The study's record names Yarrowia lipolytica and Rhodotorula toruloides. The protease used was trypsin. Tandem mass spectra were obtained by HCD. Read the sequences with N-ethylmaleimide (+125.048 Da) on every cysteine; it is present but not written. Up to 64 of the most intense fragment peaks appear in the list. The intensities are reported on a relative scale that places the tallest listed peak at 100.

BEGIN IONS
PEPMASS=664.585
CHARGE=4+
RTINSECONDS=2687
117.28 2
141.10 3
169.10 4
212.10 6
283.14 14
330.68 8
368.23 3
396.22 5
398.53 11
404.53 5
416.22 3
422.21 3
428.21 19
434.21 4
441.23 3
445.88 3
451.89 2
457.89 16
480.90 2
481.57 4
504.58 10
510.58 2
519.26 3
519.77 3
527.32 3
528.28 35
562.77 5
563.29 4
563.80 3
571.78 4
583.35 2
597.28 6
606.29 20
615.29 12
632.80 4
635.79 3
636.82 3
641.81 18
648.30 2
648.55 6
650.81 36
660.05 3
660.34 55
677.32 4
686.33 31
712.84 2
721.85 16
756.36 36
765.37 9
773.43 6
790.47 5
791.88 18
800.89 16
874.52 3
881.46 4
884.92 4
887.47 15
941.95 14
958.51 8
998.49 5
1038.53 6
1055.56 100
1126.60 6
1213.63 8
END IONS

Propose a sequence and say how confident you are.
RKPQNAADSSSSAAASAPANLPFSGPR
How sure: 99%

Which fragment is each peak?
* 416.22 = y4
* 563.29 = y5 +F
* 660.34 = y6 +P
* 330.68 = y6^2
* 773.43 = y7 +L
* 887.47 = y8 +N
* 958.51 = y9 +A
* 1055.56 = y10 +P
* 528.28 = y10^2
* 1126.60 = y11 +A
* 563.80 = y11^2
* 1213.63 = y12 +S
* 881.46 = b8
* 441.23 = b8^2
* 571.78 = b11^2 +SSS
* 615.29 = b12^2 +S
* 650.81 = b13^2 +A
* 434.21 = b13^3
* 686.33 = b14^2 +A
* 457.89 = b14^3
* 721.85 = b15^2 +A
* 481.57 = b15^3
* 765.37 = b16^2 +S
* 510.58 = b16^3
* 800.89 = b17^2 +A
* 884.92 = b19^2 +PA
* 941.95 = b20^2 +N
* 998.49 = b21^2 +L
* 1038.53 = y10-NH3
* 519.77 = y10-NH3^2
* 519.26 = b10-H2O^2
* 562.77 = b11-H2O^2
* 606.29 = b12-H2O^2
* 641.81 = b13-H2O^2
* 677.32 = b14-H2O^2
* 712.84 = b15-H2O^2
* 756.36 = b16-H2O^2
* 791.88 = b17-H2O^2
* 141.10 = AP-CO internal
* 169.10 = AP internal
* 283.14 = PAN internal
* 396.22 = PANL internal

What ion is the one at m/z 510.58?
m/z 510.58 is assigned as b16^3, that is, the first 16 residues (RKPQNAADSSSSAAAS), charge 3+.